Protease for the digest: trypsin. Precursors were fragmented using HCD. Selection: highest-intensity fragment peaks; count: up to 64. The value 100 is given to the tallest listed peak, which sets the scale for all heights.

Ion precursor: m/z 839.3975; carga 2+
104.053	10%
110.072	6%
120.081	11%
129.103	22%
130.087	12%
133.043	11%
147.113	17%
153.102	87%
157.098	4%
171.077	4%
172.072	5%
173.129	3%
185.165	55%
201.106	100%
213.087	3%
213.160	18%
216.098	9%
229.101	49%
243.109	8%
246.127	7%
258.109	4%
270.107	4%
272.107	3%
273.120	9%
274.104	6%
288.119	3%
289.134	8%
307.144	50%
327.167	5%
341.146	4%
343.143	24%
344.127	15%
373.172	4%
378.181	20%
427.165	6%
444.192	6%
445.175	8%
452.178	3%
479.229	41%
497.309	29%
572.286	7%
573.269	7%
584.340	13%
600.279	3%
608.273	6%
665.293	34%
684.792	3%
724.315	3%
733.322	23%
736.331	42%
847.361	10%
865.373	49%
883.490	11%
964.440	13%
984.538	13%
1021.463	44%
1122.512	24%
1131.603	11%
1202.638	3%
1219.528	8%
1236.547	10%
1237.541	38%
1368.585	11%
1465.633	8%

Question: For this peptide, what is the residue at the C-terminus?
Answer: That is lysine (K).

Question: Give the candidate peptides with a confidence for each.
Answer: VLPMN[+0.9840]TGVEAGETAC[+57.0215]K
Estimated confidence: 99%

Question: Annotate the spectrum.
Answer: 104.05 imm. M, 129.10 y1-H2O, 130.09 y1-NH3, 133.04 imm. C(cam), 147.11 y1, 157.10 int(GV), 185.17 a2, 201.11 int(PM-CO), 213.16 b2, 229.10 int(PM), 258.11 int(EAG), 270.11 int(GET-H2O), 274.10 int(N[+0.9840]TG), 288.12 int(GET), 289.13 y2-H2O, 307.14 y2, 344.13 int(PMN[+0.9840]), 373.17 int(N[+0.9840]TGV), 378.18 y3, 445.18 int(PMN[+0.9840]T), 479.23 y4, 608.27 y5, 665.29 y6, 684.79 y13(2+), 724.32 y14-H2O(2+), 733.32 y14(2+), 736.33 y7, 847.36 y8-H2O, 865.37 y8, 964.44 y9, 1021.46 y10, 1122.51 y11, 1219.53 y12-H2O, 1237.54 y12, 1368.59 y13, 1465.63 y14

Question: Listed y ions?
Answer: y1, y2, y3, y4, y5, y6, y7, y8, y9, y10, y11, y12, y13 and y14.

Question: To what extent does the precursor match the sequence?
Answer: The computed m/z is 839.3948; the error is therefore +3.3 ppm.